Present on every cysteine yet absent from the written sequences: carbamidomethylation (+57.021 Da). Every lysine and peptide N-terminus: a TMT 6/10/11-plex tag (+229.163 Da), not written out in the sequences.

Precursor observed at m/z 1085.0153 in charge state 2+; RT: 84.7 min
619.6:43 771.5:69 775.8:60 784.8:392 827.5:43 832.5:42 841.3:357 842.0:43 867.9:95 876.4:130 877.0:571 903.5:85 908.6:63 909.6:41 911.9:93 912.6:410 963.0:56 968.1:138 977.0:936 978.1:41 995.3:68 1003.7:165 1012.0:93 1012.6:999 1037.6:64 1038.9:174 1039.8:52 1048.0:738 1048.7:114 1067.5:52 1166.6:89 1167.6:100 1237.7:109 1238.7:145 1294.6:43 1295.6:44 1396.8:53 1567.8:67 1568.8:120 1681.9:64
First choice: LQNGEHEEAGTGDLAAEAAG
Reliability: 99%
Chemical formula: C86[13C]4H142N25[15N]O36
Calculated monoisotopic mass: 2168.0185 Da
Precursor mass error: -1.1 ppm
Matched intensity: 35%
Cleavages seen: 10 of 19
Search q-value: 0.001
Protein: Guanylyl cyclase-activating protein 1 (Guca1a, P43081)
Residues: 183-202
Observed mass: 2168.016 Da
Ion assignments:
619.6 43 none
771.5 69 b5
775.8 60 none
784.8 392 b13++
827.5 43 none
832.5 42 none
841.3 357 b14++ or y18-H2O++
842.0 43 none
867.9 95 none
876.4 130 b15++
877.0 571 none
903.5 85 none
908.6 63 b6
909.6 41 b6 isotope
911.9 93 none
912.6 410 none
963.0 56 none
968.1 138 none
977.0 936 none
978.1 41 none
995.3 68 none
1003.7 165 y12
1012.0 93 b18++
1012.6 999 none
1037.6 64 b7
1038.9 174 none
1039.8 52 none
1048.0 738 b19++
1048.7 114 none
1067.5 52 none
1166.6 89 b8
1167.6 100 none
1237.7 109 b9
1238.7 145 none
1294.6 43 b10
1295.6 44 b10 isotope
1396.8 53 none
1567.8 67 b13
1568.8 120 none
1681.9 64 none

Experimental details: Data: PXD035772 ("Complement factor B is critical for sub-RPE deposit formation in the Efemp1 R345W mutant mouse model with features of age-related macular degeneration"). The origin of the sample is Mus musculus. Cleaved with trypsin. Fragmentation by CID; spectra measured on Orbitrap Fusion Lumos. Fragment tolerance: 0.5 m/z.